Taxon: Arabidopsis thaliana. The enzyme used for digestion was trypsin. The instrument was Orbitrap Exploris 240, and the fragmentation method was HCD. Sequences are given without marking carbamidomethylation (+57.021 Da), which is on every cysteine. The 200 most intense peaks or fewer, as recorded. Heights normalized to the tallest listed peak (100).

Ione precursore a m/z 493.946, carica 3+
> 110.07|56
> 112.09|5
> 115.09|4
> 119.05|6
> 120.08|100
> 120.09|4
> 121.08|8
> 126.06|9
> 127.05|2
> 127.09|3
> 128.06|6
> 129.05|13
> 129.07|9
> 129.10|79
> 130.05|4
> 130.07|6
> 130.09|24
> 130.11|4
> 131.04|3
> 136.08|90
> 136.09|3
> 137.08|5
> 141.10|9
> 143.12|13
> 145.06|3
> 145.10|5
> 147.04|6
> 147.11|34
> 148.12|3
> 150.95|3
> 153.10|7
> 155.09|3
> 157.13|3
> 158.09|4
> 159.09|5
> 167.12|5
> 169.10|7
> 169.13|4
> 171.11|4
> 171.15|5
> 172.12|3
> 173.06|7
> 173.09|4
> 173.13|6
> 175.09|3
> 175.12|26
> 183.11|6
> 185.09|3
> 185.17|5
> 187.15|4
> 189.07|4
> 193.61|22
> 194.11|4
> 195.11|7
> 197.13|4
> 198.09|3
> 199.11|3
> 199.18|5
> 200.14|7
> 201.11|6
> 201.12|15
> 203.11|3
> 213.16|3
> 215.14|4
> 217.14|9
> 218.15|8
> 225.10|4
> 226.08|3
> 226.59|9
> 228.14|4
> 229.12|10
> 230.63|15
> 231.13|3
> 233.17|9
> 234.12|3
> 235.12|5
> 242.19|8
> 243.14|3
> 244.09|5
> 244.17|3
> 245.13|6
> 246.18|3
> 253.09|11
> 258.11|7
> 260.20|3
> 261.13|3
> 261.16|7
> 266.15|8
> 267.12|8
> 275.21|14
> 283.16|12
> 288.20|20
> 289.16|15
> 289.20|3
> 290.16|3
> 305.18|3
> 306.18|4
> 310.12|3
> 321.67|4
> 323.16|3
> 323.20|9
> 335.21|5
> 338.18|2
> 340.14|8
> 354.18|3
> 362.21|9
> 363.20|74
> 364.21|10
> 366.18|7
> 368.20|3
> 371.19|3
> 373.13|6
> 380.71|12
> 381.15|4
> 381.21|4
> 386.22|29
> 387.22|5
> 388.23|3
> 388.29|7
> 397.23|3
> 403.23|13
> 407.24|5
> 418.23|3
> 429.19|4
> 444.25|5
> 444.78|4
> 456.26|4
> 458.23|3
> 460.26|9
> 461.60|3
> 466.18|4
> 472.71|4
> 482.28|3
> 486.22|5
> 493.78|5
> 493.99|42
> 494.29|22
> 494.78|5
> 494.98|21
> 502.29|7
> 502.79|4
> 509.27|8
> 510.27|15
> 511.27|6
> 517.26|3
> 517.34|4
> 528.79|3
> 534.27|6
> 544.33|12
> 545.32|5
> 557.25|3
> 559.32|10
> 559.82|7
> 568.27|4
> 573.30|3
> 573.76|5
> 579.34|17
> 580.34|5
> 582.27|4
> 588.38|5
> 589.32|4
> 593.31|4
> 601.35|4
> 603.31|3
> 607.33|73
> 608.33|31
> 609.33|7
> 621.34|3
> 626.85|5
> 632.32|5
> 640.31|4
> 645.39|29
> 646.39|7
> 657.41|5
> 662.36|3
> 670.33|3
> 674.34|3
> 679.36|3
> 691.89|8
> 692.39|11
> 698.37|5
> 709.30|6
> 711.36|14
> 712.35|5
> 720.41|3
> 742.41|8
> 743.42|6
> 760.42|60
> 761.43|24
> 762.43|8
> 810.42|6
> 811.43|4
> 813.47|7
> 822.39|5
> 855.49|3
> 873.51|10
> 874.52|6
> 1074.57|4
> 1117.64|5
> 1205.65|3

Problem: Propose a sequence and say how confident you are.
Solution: PPPAPFIDGAELKK, very high

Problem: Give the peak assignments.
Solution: 120.08 is imm(F); 121.08 is imm(F) isotope; 129.10 is y1-H2O; 130.09 is y1-NH3; 147.11 is y1; 148.12 is y1 isotope; 167.12 is a2; 195.11 is b2; 244.09 is internal DGA; 258.11 is internal GAE; 266.15 is internal PPA; 275.21 is y2; 323.20 is y6 2+; 335.21 is a4; 363.20 is b4; 364.21 is b4 isotope; 371.19 is internal GAEL; 373.13 is internal DGAE; 380.71 is y7 2+; 381.21 is y7 2+ isotope; 388.29 is y3; 460.26 is b5; 461.60 is y13 3+; 510.27 is internal PPAPF; 511.27 is internal PPAPF isotope; 559.32 is y10 2+; 559.82 is y10 2+ isotope; 588.38 is y5; 589.32 is b6-H2O; 607.33 is b6; 608.33 is b6 isotope; 609.33 is b6 2nd isotope; 645.39 is y6; 646.39 is y6 isotope; 691.89 is y13 2+; 692.39 is y13 2+ isotope; 720.41 is b7; 742.41 is y7-H2O; 743.42 is y7-H2O isotope; 760.42 is y7; 761.43 is y7 isotope; 762.43 is y7 2nd isotope; 855.49 is y8-H2O; 873.51 is y8; 874.52 is y8 isotope; 1117.64 is y10